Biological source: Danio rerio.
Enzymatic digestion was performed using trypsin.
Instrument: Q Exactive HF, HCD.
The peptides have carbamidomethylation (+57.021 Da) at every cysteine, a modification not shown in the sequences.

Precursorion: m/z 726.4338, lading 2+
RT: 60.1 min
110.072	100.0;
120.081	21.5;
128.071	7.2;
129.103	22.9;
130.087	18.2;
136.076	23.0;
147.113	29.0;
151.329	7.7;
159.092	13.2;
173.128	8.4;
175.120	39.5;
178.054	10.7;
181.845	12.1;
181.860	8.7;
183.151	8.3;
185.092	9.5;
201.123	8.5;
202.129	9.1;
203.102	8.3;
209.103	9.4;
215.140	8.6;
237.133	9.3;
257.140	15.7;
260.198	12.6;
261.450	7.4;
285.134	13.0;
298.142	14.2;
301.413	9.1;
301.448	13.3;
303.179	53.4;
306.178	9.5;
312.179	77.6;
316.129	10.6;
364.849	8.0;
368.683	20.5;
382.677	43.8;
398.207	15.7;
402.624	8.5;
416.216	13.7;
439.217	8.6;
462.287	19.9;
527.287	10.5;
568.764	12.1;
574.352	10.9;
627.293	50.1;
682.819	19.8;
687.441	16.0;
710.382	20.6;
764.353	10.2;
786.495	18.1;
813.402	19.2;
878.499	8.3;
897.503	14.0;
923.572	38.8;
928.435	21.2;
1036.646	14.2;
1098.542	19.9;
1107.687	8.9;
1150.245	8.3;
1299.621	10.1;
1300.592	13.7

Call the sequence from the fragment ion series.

A precursor at m/z 726.4338 with charge 2+ means a neutral mass of 1450.853 Da.

The y ions, taken from the C-terminus, build up from water plus a proton (19.018):
y1 147.113: +128.095 = K
y2 260.198: +113.085 = L/I
y(n) 574.352: +314.154 = a gap that may be Q + W (this step gives no order)
y(n) 687.441: +113.089 = L/I
y(n) 786.495: +99.054 = V
y(n) 923.572: +137.077 = H
y(n) 1036.646: +113.074 = L/I
y(n) 1107.687: +71.041 = A
From the last y ion up to MH+: 344.17 = an unresolved gap

b ions read from the N-terminal end; the starting point is a proton (1.007):
b2 203.102: +202.095 = a gap that may be A + M, or T + T (this step gives no order)
b(n) 416.216: +213.114 = a gap that may be G + R, or N + V (this step gives no order)
b(n) 878.499: +462.283 = an unresolved gap

Joining the ladders at b 203.102 and y 1107.687: 142.08 = perhaps A + A

What the steps support is [202.095][142.08]ALHVL[314.154]LK; they leave the rest open. Each L may be isoleucine.

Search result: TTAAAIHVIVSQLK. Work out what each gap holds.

The gap of 202.095 is TT, calculated 202.095.
The gap of 142.08 is AA, calculated 142.074.
The gap of 314.154 is VSQ, calculated 314.159.
The peptide's calculated mass is 1450.851 Da.

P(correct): 99%
Fragment annotation: [(110.072, "Imm-H"), (129.103, "y1-18"), (130.087, "y1-17"), (147.113, "y1"), (185.092, "b2-18"), (203.102, "b2"), (260.198, "y2"), (398.207, "b5-18"), (416.216, "b5"), (462.287, "y8(2+)"), (574.352, "y5"), (687.441, "y6"), (786.495, "y7"), (878.499, "b9"), (923.572, "y8"), (1036.646, "y9"), (1107.687, "y10")]